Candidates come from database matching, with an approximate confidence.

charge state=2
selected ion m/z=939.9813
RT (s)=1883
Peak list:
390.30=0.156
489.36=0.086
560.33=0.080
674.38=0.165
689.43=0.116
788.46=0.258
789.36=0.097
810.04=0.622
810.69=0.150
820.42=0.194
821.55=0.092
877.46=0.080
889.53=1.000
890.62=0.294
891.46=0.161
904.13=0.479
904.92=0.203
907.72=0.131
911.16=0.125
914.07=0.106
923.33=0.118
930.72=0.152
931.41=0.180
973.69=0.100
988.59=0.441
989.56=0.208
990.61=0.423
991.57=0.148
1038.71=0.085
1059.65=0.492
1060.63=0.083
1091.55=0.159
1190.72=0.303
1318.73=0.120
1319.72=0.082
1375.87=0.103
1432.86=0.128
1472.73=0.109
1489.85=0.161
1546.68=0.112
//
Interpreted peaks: y9 (889.53), y16^2 (810.04), y11 (1059.65), y10 (988.59), b9 (990.61), y12 (1190.72), y9 M+1 (890.62), y8 (788.46), y10 M+1 (989.56), b7 (820.42), y7 (674.38), b8 (891.46), b14 (1489.85), b10 (1091.55), y4 (390.30), b9 M+1 (991.57), y15 (1432.86), y13 (1318.73), b6 (689.43), b15 (1546.68), b14-NH3 (1472.73), y14 (1375.87), y8 M+1 (789.36), b7 M+1 (821.55), y5 (489.36), y11 M+1 (1060.63), b12 (1319.72), y6 (560.33)
Match: FIWGGQMAVTNNAVGSVK
Confidence: 99%
Elemental formula: C84H131N23O24S; Monoisotopic mass: 1877.9458 Da; Matched intensity: 77%; From protein: TetR family transcriptional regulator (B2M23_15835, A0AAC9QWB1); Taxon: Eubacterium limosum; Neutral mass: 1877.948 Da

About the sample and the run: Derived from Eubacterium limosum. Anaerobic cultures harvested at OD600 0.45; cryogrinding, RIPA and urea/thiourea lysis, TCA precipitation, trypsin digestion; 2D LC (high-pH C18, 8 fractions, then low-pH C18) on Orbitrap Fusion with CID/ETD ion-trap MS2. Conditions of this sample: strain: ATCC 8486; material: cells; medium: defined medium with 50 mM proline betaine; treatment: growth substrate proline betaine. The protein sample was treated with trypsin for digestion. Instrument of acquisition: Orbitrap Fusion. The fragment scans are low resolution (about ±0.5 m/z).